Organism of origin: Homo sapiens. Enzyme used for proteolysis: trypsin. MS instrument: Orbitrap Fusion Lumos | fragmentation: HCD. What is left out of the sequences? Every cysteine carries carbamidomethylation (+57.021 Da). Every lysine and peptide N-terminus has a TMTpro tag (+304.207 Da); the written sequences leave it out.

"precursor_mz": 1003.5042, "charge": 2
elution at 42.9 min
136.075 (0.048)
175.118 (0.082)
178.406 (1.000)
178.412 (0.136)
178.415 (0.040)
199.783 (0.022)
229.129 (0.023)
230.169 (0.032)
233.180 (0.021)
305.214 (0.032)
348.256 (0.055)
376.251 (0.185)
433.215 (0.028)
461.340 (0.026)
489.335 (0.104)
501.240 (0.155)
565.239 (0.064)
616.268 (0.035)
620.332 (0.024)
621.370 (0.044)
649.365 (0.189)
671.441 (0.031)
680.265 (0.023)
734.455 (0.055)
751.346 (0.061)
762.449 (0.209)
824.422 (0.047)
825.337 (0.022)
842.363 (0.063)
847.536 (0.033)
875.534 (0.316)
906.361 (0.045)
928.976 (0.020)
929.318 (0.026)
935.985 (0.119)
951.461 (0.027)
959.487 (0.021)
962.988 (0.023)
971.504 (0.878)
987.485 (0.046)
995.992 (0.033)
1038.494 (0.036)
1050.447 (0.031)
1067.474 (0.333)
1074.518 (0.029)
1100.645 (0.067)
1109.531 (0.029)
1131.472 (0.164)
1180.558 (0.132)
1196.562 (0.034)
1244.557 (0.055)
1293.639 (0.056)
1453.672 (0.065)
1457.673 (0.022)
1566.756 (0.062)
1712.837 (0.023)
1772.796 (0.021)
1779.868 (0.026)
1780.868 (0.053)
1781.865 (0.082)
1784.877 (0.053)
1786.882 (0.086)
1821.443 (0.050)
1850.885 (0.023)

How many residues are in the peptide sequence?
Residues: 14.

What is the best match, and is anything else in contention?
ALCILPQPEDM[Oxidation]NER [very strong]

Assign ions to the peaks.
175.118: y(1); 305.214: tag ion; 348.256: a(1); 376.251: b(1); 461.340: a(2); 489.335: b(2); 501.240: y(4)-64; 565.239: y(4); 616.268: y(5)-64; 621.370: a(3); 649.365: b(3); 680.265: y(5); 734.455: a(4); 762.449: b(4); 842.363: y(7)-64; 847.536: a(5); 875.534: b(5); 906.361: y(7); 971.504: precursor-64^2; 1067.474: y(9)-64; 1100.645: b(7); 1131.472: y(9); 1180.558: y(10)-64; 1244.557: y(10); 1293.639: y(11)-64; 1453.672: y(12)-64; 1566.756: y(13)-64

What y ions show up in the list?
y1, y4, y5, y7, y9 and y10.

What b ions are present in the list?
b1, b2, b3, b4, b5 and b7.

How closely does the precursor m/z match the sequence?
+0.3 ppm, based on a calculated m/z of 1003.5039.